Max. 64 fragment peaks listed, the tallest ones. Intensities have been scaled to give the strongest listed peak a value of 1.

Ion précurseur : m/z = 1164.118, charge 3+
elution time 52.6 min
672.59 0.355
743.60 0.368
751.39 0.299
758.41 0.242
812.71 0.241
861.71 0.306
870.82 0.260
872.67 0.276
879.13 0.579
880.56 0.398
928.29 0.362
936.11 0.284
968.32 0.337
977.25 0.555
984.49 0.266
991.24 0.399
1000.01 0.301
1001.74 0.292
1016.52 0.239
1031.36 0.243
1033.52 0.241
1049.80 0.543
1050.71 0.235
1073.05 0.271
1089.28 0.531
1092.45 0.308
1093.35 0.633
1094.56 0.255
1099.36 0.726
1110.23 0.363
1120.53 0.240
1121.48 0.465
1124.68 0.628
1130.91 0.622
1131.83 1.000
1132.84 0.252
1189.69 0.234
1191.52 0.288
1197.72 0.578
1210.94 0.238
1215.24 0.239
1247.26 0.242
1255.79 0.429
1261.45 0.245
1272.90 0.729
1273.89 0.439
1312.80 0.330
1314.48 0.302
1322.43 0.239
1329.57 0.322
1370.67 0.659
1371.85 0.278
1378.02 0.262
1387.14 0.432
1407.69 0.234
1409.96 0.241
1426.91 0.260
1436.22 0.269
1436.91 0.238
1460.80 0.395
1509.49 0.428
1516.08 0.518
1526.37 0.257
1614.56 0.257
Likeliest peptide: VFEM[Oxidation]DIDDEWELDES[Phospho]S[Phospho]DEEEEASNKPVK
Match probability: 0.85
Next best: VFEM[Oxidation]DIDDEWELDES[Phospho]SDEEEEAS[Phospho]NKPVK [0.10]; VFEM[Oxidation]DIDDEWELDESS[Phospho]DEEEEAS[Phospho]NKPVK [0.05]
Chemical formula: C140H210N32O66P2S | Matched intensity: 20% | Backbone bonds with an ion: 7 of 27 | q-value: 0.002 | Protein: Anaphase-promoting complex subunit 4 (ANAPC4, Q9UJX5) | Location: 743-770 | Taxon: Homo sapiens | Observed mass: 3489.332 Da | Residues whose order the peaks leave open: V1-I6, E9-L12, D13-E19, S23-K28
Peak labels, taking the likeliest candidate: y6 672.59, y7 743.60, y8 872.67, y9 1001.74, y16++ 977.25, y20++ 1255.79, y22++ 1370.67, b6 751.39, b22++ 1409.96, b11-H2O 1407.69, precursor-H3PO4+++ 1131.83

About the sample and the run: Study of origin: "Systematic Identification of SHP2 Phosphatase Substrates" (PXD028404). The sample material stems from Homo sapiens. The sample: strain: HEK293 SHP2 knockout; material: cells; genotype: wild-type SHP2; treatment: EGF. The digestion used trypsin. For these measurements the instrument was LTQ Orbitrap Velos and fragmentation was done by CID. Fragments were measured at unit resolution, so match them within 0.5 m/z.